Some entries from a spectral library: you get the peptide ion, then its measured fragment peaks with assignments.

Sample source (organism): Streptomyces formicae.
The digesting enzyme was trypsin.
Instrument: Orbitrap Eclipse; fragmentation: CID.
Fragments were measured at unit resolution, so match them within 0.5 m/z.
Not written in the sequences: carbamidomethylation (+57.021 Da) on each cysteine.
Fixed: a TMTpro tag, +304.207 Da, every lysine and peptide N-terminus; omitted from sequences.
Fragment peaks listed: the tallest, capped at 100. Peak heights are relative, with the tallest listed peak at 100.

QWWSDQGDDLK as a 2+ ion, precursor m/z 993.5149
[322.2,2]
[405.1,5]
[433.3,31] [b1 or y1-18]
[451.3,22] [y1]
[452.0,3]
[563.4,3]
[564.4,59] [y2]
[565.3,4] [y2 M+1]
[591.3,5]
[619.3,27] [b2]
[620.3,3] [b2 M+1]
[661.5,2] [y3-18]
[676.3,2]
[679.5,51] [y3]
[680.5,5] [y3 M+1]
[733.9,3]
[763.3,2]
[777.5,9]
[794.5,3] [y4]
[804.6,3]
[805.4,36] [b3]
[806.5,6] [b3 M+1]
[808.3,2]
[841.4,3]
[841.8,2]
[851.1,2]
[851.5,22] [y5]
[852.2,2]
[852.6,2]
[864.6,2]
[879.0,4]
[879.4,4]
[892.4,15] [b4]
[893.5,2] [b4 M+1]
[893.9,2]
[910.4,3]
[915.1,3]
[916.1,3]
[927.4,4]
[944.8,10]
[958.4,5]
[961.5,20] [y6-18]
[962.1,3]
[962.5,50] [y6-17]
[963.6,12] [y6-17 M+1]
[970.4,3]
[975.4,7]
[975.9,6]
[979.4,23] [y6]
[980.0,3]
[980.5,7]
[984.5,5] [precursor-18^2]
[985.0,3]
[1006.5,4]
[1007.5,73] [b5]
[1008.4,13] [b5 M+1]
[1094.5,19] [y7]
[1135.5,18] [b6]
[1136.6,6] [b6 M+1]
[1153.6,2]
[1163.6,3] [y8-18]
[1181.6,52] [y8]
[1182.6,6] [y8 M+1]
[1192.4,4] [b7]
[1210.5,4]
[1266.3,3]
[1267.6,3]
[1289.6,2] [b8-18]
[1307.5,64] [b8]
[1308.5,18] [b8 M+1]
[1325.5,3]
[1367.7,30] [y9]
[1368.2,3]
[1368.7,6]
[1404.5,4]
[1405.5,4]
[1422.6,90] [b9]
[1423.6,26] [b9 M+1]
[1535.8,42] [b10]
[1536.7,14]
[1553.7,57] [y10]
[1554.8,14] [y10 M+1]
[1681.7,4]
[1738.9,3]
[1754.9,2]
[1756.8,17]
[1757.7,5]
[1811.9,3]
[1812.8,11]
[1813.8,8]
[1824.8,10]
[1825.8,21]
[1826.7,5]
[1827.7,4]
[1828.9,13]
[1829.8,57]
[1830.8,100]
[1831.3,6]
[1831.8,34]
[1832.4,3]
Posterior probability: 0.99

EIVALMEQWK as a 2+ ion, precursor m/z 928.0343
[434.2,60] [b1]
[451.3,66] [y1]
[519.3,9] [a2]
[536.1,7]
[547.3,46] [b2]
[548.7,8]
[564.3,11]
[621.5,24]
[637.4,69] [y2]
[646.5,69] [b3]
[714.4,7]
[717.4,76] [b4]
[717.9,7]
[747.5,11] [y3-18]
[757.4,12]
[765.5,43] [y3]
[775.5,8]
[779.3,40]
[780.4,45]
[781.1,8]
[781.6,14]
[789.5,8]
[805.0,11]
[807.3,19]
[830.5,100] [b5]
[831.3,12]
[854.5,26]
[855.2,15]
[860.0,31]
[863.4,11]
[864.6,18]
[867.4,18]
[871.7,12]
[879.4,12]
[887.2,23]
[887.8,14]
[892.4,39]
[892.8,53]
[893.1,62]
[893.5,38]
[894.5,59] [y4]
[897.3,16]
[902.2,10]
[905.1,13]
[905.5,14]
[905.9,7]
[910.2,32]
[910.7,9]
[919.1,15] [precursor-18^2]
[961.6,41] [b6]
[962.6,91]
[963.6,83]
[979.0,14]
[979.5,11]
[1008.6,11]
[1025.6,87] [y5]
[1026.5,12] [y5 M+1]
[1028.6,18]
[1029.1,28]
[1057.0,22]
[1057.5,23]
[1057.9,7]
[1090.6,48] [b7]
[1091.5,7] [b7 M+1]
[1107.6,8]
[1113.6,21]
[1114.2,35]
[1138.7,71] [y6]
[1139.7,12] [y6 M+1]
[1175.6,8]
[1178.6,8]
[1179.7,13]
[1202.6,8]
[1207.1,8]
[1208.4,29]
[1209.6,89] [y7]
[1210.2,9]
[1210.7,11]
[1218.7,70] [b8]
[1219.7,12] [b8 M+1]
[1269.7,10]
[1270.1,9]
[1277.6,7]
[1308.7,63] [y8]
[1309.7,10] [y8 M+1]
[1360.6,8]
[1404.8,55] [b9]
[1405.7,13] [b9 M+1]
[1421.8,55] [y9]
[1422.7,11] [y9 M+1]
[1550.9,11]
[1625.9,16]
[1694.0,19]
[1694.9,25]
[1695.9,44]
[1696.9,84]
[1697.9,42]
[1699.0,16]
[1699.9,48]
[1700.9,32]
Posterior probability: 0.99

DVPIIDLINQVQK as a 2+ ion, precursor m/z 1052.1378
[420.3,6] [b1]
[451.3,3] [y1]
[491.4,1] [a2]
[519.4,6] [b2]
[562.4,1] [y2-17]
[579.4,3] [y2]
[678.5,3] [y3]
[729.5,3] [b4]
[806.6,2] [y4]
[842.6,3] [b5]
[920.6,6] [y5]
[921.6,1] [y5 M+1]
[931.5,2]
[957.6,7] [b6]
[958.5,1] [b6 M+1]
[999.1,6]
[999.7,100]
[1001.1,1]
[1033.6,2] [y6]
[1034.5,2] [y6 M+1]
[1070.6,2] [b7]
[1146.7,6] [y7]
[1147.7,2] [y7 M+1]
[1183.7,5] [b8]
[1184.7,2] [b8 M+1]
[1261.7,5] [y8]
[1262.7,1] [y8 M+1]
[1297.7,2] [b9]
[1374.8,3] [y9]
[1425.8,3] [b10]
[1426.8,1] [b10 M+1]
[1524.9,4] [b11]
[1525.9,2] [b11 M+1]
[1567.8,2]
[1584.9,13] [y11]
[1585.9,5] [y11 M+1]
[1652.9,3] [b12]
[1653.9,1] [b12 M+1]
[1684.0,4] [y12]
[1685.0,2] [y12 M+1]
[1943.1,2]
[1944.1,1]
[1945.0,1]
[1946.0,2]
[1947.0,2]
[1948.1,4]
[1949.1,3]
Posterior probability: 0.99

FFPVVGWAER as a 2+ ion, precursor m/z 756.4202
[230.0,4]
[305.2,4]
[424.2,14] [a1]
[451.3,5]
[452.3,45] [b1]
[544.2,2] [y4-17]
[549.2,2]
[555.3,3]
[561.3,2] [y4]
[569.4,3]
[571.4,8] [a2]
[572.9,3]
[595.3,3]
[599.3,42] [b2]
[600.3,5]
[601.3,7] [y5-17]
[618.0,3]
[618.4,9] [y5]
[643.2,3]
[656.0,2]
[666.0,4]
[667.5,4]
[682.8,11]
[688.2,2]
[691.1,3]
[695.8,3]
[696.3,5] [b3]
[698.3,3]
[699.0,3]
[700.4,3] [y6-17]
[701.4,3]
[703.6,3]
[707.8,3]
[712.5,9]
[715.6,7]
[717.3,6] [y6]
[719.4,3]
[721.3,3]
[726.2,3]
[735.1,3]
[735.4,3]
[738.4,10]
[738.8,4]
[739.3,5]
[742.5,3]
[747.4,17] [precursor-18^2]
[785.1,4]
[795.5,23] [b4]
[796.5,3] [b4 M+1]
[801.5,2]
[815.4,2]
[816.4,4] [y7]
[829.3,3]
[868.3,3]
[894.5,23] [b5]
[895.6,3] [b5 M+1]
[913.5,71] [y8]
[914.5,7] [y8 M+1]
[927.2,4]
[951.5,17] [b6]
[952.5,2] [b6 M+1]
[956.1,2]
[975.0,5]
[975.5,2]
[1009.1,3]
[1033.0,2]
[1045.5,2]
[1060.6,62] [y9]
[1061.0,2]
[1061.5,17]
[1061.8,4]
[1109.7,4]
[1126.6,2]
[1136.6,5]
[1137.6,9] [b7]
[1138.6,3] [b7 M+1]
[1177.6,2]
[1207.6,12]
[1208.6,13] [b8]
[1209.6,2] [b8 M+1]
[1264.8,3]
[1280.6,3]
[1282.7,17]
[1283.7,4]
[1337.7,29] [b9]
[1338.6,8] [b9 M+1]
[1339.6,4]
[1350.6,12]
[1351.6,52]
[1352.1,4]
[1352.7,33]
[1353.6,18]
[1354.7,65]
[1355.7,75]
[1356.1,7]
[1356.7,100]
[1357.7,47]
[1358.6,12]
[1382.7,5]
[1383.8,5]
Posterior probability: 0.99

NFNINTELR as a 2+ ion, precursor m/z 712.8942
[230.1,2]
[271.1,4] [y2-17]
[288.1,22] [y2]
[340.6,1]
[391.2,1]
[397.1,4]
[397.5,1]
[417.2,2] [y3]
[419.2,15] [b1]
[495.8,5]
[496.4,2]
[504.7,4]
[518.2,1]
[551.8,2]
[560.3,7]
[560.8,2]
[561.9,1]
[565.4,1]
[566.3,7] [b2]
[583.2,2]
[598.5,2]
[615.3,2] [y5-17]
[616.9,4]
[632.4,5] [y5]
[660.5,3]
[668.9,1]
[673.4,2]
[677.6,2]
[677.9,7]
[678.3,4]
[679.4,2]
[680.3,10] [b3]
[682.1,2]
[683.3,2]
[686.9,16]
[690.3,3]
[690.8,10]
[691.2,3]
[691.8,2]
[692.2,3]
[695.3,1]
[700.8,2]
[702.8,1]
[703.8,12]
[704.3,40] [precursor-18^2]
[704.9,5]
[737.8,1]
[745.5,3] [y6]
[765.3,1]
[793.4,16] [b4]
[794.2,2] [b4 M+1]
[841.5,1]
[843.4,1]
[859.4,4] [y7]
[860.4,2] [y7 M+1]
[907.4,5] [b5]
[908.4,1] [b5 M+1]
[925.2,1]
[980.5,2]
[981.3,1]
[988.4,1]
[991.5,2]
[1006.5,18] [y8]
[1007.4,5] [y8 M+1]
[1008.5,5] [b6]
[1009.6,1] [b6 M+1]
[1093.6,2]
[1103.7,1]
[1109.4,2]
[1119.4,4]
[1120.5,11] [b7-17]
[1120.8,1]
[1137.6,68] [b7]
[1138.5,8] [b7 M+1]
[1138.9,2]
[1192.6,4]
[1193.6,4]
[1194.6,2]
[1195.6,14]
[1196.6,2]
[1233.6,3] [b8-17]
[1247.6,5]
[1248.6,3]
[1250.6,21] [b8]
[1251.6,7] [b8 M+1]
[1252.6,3]
[1263.6,12]
[1264.6,100]
[1265.6,37]
[1266.3,2]
[1266.6,37]
[1267.2,3]
[1267.7,73]
[1268.6,32]
[1269.6,29]
[1270.6,25]
[1271.6,3]
[1293.5,2]
[1294.6,6]
[1295.8,2]
Posterior probability: 0.99

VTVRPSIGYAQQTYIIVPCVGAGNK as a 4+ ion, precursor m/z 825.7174
[357.1,3]
[406.3,3]
[451.4,8] [y1]
[464.8,4]
[465.4,4]
[485.2,5]
[545.3,4]
[545.7,3]
[553.8,33] [y8^2]
[554.4,16]
[554.9,9]
[565.4,9] [y2]
[591.3,5]
[603.6,3]
[617.9,7]
[618.3,4]
[622.4,14] [y3]
[623.3,4] [y3 M+1]
[623.7,3]
[624.1,6]
[661.3,10]
[661.7,24]
[662.2,17]
[693.4,6] [y4]
[699.2,20]
[699.7,44]
[704.4,5]
[705.4,4]
[713.9,3]
[732.5,40] [y5-18]
[733.1,5]
[733.5,3]
[750.5,13] [y5]
[751.5,8] [y5 M+1]
[754.1,5]
[774.8,3]
[775.5,6]
[782.8,3]
[785.9,7]
[786.5,3]
[791.1,9]
[791.4,10]
[791.7,3]
[799.6,4]
[800.1,4]
[803.3,7]
[803.9,5]
[808.4,19]
[817.0,4]
[817.6,8]
[848.5,7] [y13^2]
[849.8,3]
[877.0,7]
[877.5,6]
[894.1,3]
[928.5,9]
[929.5,5]
[931.6,3]
[935.0,5]
[935.5,9] [b14^2]
[936.0,3]
[947.6,5]
[991.5,9] [b15^2 or y7-18]
[992.1,16]
[992.6,9]
[993.3,3]
[1009.5,3] [y7]
[1010.1,4]
[1048.2,8] [b16^2]
[1048.6,21]
[1049.1,15]
[1049.6,4]
[1060.7,4]
[1089.6,5]
[1090.6,4]
[1097.6,32]
[1098.1,100] [b17^2]
[1098.6,60]
[1099.2,29]
[1100.0,3]
[1106.6,32] [y8]
[1107.6,27] [y8 M+1]
[1108.6,8]
[1130.7,3]
[1161.3,3]
[1186.7,3]
[1187.2,7]
[1187.7,6]
[1200.7,3]
[1227.1,3]
[1245.8,7]
[1246.7,5]
[1276.7,3]
[1490.9,9]
[1491.8,9]
[1493.9,10]
[1494.9,11]
[1495.9,9]
[1496.9,8]
[1498.0,3]
Posterior probability: 0.99